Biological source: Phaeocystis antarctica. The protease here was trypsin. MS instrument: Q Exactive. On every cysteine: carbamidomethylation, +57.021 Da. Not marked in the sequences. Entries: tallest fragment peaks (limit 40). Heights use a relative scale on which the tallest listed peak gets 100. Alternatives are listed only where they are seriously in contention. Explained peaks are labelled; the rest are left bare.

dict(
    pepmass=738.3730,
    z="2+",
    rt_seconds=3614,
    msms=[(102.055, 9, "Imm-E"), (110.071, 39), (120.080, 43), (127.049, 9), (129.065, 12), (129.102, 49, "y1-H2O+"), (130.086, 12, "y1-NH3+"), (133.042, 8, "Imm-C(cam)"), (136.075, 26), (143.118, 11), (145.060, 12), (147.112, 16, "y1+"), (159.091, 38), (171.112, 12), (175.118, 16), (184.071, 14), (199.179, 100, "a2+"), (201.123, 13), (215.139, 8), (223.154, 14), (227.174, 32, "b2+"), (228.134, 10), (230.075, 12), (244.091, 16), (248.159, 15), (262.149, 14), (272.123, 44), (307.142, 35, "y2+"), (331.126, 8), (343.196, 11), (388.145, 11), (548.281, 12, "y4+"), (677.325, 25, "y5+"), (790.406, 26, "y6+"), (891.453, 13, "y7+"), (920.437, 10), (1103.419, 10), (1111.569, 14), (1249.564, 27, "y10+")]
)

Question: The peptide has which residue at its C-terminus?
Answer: K (lysine).

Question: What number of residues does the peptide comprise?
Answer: It contains 12 residues.

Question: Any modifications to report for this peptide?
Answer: No, none.

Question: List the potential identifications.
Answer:
- ILNDETIEQLCK (secure, 99%)

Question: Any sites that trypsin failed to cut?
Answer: None present.

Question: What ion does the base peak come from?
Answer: m/z 199.179 = a2+; the first 2 residues (IL), charge 1+, minus CO.

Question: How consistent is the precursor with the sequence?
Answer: Theoretical m/z = 738.3741, thus error = -1.6 ppm.